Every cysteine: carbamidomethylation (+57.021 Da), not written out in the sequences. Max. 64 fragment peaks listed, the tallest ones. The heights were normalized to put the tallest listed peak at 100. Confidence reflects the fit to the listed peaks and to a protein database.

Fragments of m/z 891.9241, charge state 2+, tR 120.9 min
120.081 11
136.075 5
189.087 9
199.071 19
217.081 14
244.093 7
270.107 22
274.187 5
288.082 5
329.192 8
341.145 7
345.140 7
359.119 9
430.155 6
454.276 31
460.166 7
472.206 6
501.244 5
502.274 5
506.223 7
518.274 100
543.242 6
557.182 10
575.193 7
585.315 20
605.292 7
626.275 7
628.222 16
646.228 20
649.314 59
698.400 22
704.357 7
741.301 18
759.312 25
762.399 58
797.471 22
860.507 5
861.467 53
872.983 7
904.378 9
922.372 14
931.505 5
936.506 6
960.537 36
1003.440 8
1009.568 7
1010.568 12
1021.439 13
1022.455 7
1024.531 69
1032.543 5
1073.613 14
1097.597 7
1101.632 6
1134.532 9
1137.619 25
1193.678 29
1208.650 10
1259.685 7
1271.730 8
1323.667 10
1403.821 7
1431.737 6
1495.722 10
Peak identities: 274.187 (y2), 518.274 (y4), 649.314 (y5), 762.399 (y6), 861.467 (y7), 1024.531 (y8), 1137.619 (y9), 1208.650 (y10), 1323.667 (y11), 1495.722 (y13), 217.081 (b2), 345.140 (b4), 460.166 (b5), 575.193 (b6), 646.228 (b7), 759.312 (b8), 922.372 (b9), 1021.439 (b10), 1134.532 (b11), 454.276 (y4-CH4SO), 501.244 (y4-NH3), 585.315 (y5-CH4SO), 698.400 (y6-CH4SO), 797.471 (y7-CH4SO), 960.537 (y8-CH4SO), 1073.613 (y9-CH4SO), 1259.685 (y11-CH4SO), 199.071 (b2-H2O), 270.107 (b3-H2O), 557.182 (b6-H2O), 628.222 (b7-H2O), 741.301 (b8-H2O), 1003.440 (b10-H2O), 189.087 (a2), 244.093 (internal AGD), 288.082 (internal GDD), 359.119 (internal AGDD), 136.075 (imm. Y)
Plausible peptides:
#1 DTAGDDALYVLMPM[+15.9949]RV, probability 98%
Mods: oxidation on M14
Chemical formula: C76H123N19O26S2
Precursor error: +0.5 ppm
Matched intensity: 80%
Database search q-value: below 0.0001
Measured neutral mass: 1781.834 Da
Likely also present: VDGSFVVVGAPENPIPVHAFSIIPGR/3 at m/z 892.15, with 329.192 (y3), 506.223 (b5), 605.292 (b6), 704.357 (b7), 1193.678 (y11), 1403.821 (y13)

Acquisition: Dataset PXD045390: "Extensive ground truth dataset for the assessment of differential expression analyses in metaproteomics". Digestion enzyme: trypsin. Which instrument and fragmentation? Orbitrap Exploris 480 and HCD.